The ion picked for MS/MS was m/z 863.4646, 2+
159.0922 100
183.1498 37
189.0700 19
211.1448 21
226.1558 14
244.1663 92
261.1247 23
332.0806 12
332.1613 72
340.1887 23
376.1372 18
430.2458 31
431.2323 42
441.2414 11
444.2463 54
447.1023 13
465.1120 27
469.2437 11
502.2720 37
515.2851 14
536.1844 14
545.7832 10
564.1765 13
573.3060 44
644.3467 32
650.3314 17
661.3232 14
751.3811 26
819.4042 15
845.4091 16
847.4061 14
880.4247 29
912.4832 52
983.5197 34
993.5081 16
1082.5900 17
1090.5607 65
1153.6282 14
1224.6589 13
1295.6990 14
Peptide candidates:
#1 (ac)-FAAVAAAVAPSAAAAPAEK (prob. 0.90)
Molecular formula: C78H124N20O24 | Theoretical neutral mass: 1724.9097 Da | Matched intensity: 42% | Cleavages seen: 10 of 18 | From protein: 60S acidic ribosomal protein P0 (RpP0, Q5UAU1) | Position in protein: 275-293 | Protein's organism: Bombyx mori | Neutral mass: 1724.915 Da
Assignments:
- 261.1247: b2
- 332.1613: b3
- 431.2323: b4
- 444.2463: y4
- 469.2437: internal PSAAAA
- 502.2720: b5
- 515.2851: y5
- 573.3060: b6
- 644.3467: b7
- 912.4832: y10
- 983.5197: y11
- 1082.5900: y12
- 1153.6282: y13
- 1224.6589: y14
- 1295.6990: y15

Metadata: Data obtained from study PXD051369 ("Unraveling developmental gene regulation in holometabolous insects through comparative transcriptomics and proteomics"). The sample material stems from Bombyx mori. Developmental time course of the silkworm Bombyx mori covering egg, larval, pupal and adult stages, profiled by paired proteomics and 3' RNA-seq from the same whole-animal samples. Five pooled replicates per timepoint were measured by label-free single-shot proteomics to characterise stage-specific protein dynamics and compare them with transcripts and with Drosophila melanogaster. The sample: material: whole animal; time: pupa, day 3 post-pupation; stage: pupa. Proteolytic enzyme: trypsin. Precursors were fragmented using HCD; instrument: Orbitrap Exploris 480.